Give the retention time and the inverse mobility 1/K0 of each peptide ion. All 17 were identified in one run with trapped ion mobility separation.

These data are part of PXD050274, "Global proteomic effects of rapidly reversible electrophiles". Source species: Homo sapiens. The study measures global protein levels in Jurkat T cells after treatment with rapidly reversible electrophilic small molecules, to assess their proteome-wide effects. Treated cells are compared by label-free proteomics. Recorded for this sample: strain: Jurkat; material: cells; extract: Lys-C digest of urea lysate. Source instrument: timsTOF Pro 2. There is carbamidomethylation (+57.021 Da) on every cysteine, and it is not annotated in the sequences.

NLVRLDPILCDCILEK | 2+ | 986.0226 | 39.9 min | 1.165
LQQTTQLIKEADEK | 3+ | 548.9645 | 24.3 min | 0.835
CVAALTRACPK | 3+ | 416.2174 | 19.4 min | 0.792
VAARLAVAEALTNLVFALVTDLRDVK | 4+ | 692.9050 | 56.7 min | 0.939
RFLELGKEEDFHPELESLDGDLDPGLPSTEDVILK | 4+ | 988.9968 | 42.7 min | 0.991
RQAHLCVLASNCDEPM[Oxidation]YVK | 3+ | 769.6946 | 25.1 min | 0.918
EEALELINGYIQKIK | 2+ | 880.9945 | 43.9 min | 1.135
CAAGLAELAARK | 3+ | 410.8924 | 25.1 min | 0.744
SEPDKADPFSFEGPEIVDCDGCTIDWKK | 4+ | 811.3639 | 37.9 min | 0.976
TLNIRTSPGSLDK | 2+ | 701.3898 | 23.9 min | 0.980
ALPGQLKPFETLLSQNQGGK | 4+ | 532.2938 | 39.1 min | 0.829
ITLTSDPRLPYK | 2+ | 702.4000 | 28.7 min | 1.030
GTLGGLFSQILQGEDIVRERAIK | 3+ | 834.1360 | 45.9 min | 1.019
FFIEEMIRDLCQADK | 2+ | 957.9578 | 48.5 min | 1.170
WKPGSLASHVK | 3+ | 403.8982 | 20.4 min | 0.737
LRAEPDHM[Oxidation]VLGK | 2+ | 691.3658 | 41.0 min | 1.014
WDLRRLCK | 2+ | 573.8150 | 26.0 min | 0.892